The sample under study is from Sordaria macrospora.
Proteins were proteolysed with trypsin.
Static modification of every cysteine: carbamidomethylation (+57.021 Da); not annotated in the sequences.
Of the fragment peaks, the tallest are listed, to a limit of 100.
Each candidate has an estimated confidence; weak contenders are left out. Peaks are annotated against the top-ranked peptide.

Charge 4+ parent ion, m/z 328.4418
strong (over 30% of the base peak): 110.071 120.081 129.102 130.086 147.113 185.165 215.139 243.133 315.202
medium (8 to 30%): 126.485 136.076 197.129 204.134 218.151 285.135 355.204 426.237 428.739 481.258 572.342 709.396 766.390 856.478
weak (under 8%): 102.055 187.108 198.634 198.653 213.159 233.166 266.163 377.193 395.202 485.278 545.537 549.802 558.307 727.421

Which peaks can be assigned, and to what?
E immonium 102.055
H immonium 110.071
F immonium 120.081
y1-H2O 129.102
y1-NH3 130.086
y1 147.113
a2 185.165
b2 213.159
internal IE-CO 215.139
y2 218.151
internal IE 243.133
internal HK 266.163
internal FH 285.135
y3 315.202
y6²⁺ 355.204
internal HKE-H2O 377.193
internal HKE 395.202
y4-H2O 426.237
y7²⁺ 428.739
y8²⁺ 485.278
y9²⁺ 549.802
y5 572.342
y6 709.396
y7 856.478

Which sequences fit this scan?
VIELFHKEPAK
Match confidence: 99%